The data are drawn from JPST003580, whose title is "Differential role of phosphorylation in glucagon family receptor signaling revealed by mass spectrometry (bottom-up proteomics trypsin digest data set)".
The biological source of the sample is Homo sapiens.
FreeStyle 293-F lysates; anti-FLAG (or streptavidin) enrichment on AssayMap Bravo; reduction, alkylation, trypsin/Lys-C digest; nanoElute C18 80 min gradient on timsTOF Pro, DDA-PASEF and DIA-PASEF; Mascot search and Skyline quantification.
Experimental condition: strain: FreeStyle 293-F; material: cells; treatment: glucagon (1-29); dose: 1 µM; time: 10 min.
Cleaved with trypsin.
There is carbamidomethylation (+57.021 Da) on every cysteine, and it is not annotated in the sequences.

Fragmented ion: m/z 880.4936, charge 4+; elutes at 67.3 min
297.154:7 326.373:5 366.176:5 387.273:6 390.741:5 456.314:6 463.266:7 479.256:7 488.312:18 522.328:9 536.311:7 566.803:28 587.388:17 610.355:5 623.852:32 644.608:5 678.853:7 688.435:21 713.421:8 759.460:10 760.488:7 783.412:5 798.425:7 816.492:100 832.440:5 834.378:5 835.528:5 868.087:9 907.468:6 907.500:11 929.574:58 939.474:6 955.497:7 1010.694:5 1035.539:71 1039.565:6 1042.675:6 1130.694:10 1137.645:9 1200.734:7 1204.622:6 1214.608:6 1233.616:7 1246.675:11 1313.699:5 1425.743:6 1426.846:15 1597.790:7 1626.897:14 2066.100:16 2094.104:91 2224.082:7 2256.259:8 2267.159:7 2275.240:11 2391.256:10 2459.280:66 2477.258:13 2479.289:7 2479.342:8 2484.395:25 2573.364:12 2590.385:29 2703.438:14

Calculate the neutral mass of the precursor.
First m/z − 1.00728, then × 4: 3517.945 Da.

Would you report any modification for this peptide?
Nope.

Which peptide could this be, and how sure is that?
TLAHLEELQPLPQRPSPWPQASLLGATVTVLR
Estimated confidence: confident

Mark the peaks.
297.154 -> int PQA; 387.273 -> y3; 488.312 -> y4; 536.311 -> b5; 566.803 -> b10 2+; 587.388 -> y5; 610.355 -> int PQASLL; 688.435 -> y6; 713.421 -> y14 2+; 759.460 -> y7; 816.492 -> y8; 907.500 -> b8; 929.574 -> y9; 1035.539 -> b9; 1042.675 -> y10; 1137.645 -> y21 2+; 1200.734 -> y12; 1626.897 -> b14; 2066.100 -> a18; 2094.104 -> b18; 2256.259 -> y21-H2O; 2459.280 -> b22-H2O; 2477.258 -> b22; 2484.395 -> y23; 2573.364 -> b23-NH3; 2590.385 -> b23; 2703.438 -> b24

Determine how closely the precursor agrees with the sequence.
Calc. m/z 880.4925, error +1.2 ppm.

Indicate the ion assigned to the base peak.
The peak at m/z 816.492 comes from y8, that is, the last 8 residues (GATVTVLR), charge 1+.

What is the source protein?
Integrator complex assembly factor BRAT1 (BRAT1, Q6PJG6), residues 368 to 399.